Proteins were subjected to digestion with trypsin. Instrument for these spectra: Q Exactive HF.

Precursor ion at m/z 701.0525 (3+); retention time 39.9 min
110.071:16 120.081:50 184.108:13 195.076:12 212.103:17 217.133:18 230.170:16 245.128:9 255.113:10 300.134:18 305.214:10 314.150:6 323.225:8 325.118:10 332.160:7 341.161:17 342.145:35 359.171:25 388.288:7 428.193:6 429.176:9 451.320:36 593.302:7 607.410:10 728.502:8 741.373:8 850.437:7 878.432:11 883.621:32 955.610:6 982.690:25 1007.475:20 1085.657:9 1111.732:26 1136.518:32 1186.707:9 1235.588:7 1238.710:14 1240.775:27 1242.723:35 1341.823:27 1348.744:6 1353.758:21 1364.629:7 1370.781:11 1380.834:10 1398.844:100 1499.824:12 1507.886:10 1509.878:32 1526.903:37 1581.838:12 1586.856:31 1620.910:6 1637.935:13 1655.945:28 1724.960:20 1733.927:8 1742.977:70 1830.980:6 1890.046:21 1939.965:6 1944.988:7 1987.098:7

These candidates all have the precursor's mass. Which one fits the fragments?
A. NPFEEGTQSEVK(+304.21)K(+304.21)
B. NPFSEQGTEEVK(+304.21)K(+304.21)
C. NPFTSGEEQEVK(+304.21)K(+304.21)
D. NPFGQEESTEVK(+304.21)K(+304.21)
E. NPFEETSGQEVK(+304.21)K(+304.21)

Select B (NPFSEQGTEEVK(+304.21)K(+304.21)). Matches (b and y ions) = 9 for A, 14 for B, 9 for C, 9 for D and 9 for E.

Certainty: confident, 99%
Explained peaks:
- y1, 451.320
- y2, 883.621
- y3, 982.690
- y4, 1111.732
- y5, 1240.775
- y6, 1341.823
- y7, 1398.844
- y8, 1526.903
- y9, 1655.945
- y10, 1742.977
- y11, 1890.046
- y12, 1987.098
- b2, 212.103
- b3, 359.171
- y7-18, 1380.834
- y8-17, 1509.878
- y9-18, 1637.935
- y10-18, 1724.960
- b2-17, 195.076
- b3-18, 341.161
- b3-17, 342.145
- b4-18, 428.193
- b4-17, 429.176
- a2, 184.108
- internal PF-28, 217.133
- internal PF, 245.128
- internal PFS-18, 314.150
- internal PFS, 332.160
- imm. F, 120.081
- cleaved tag, 305.214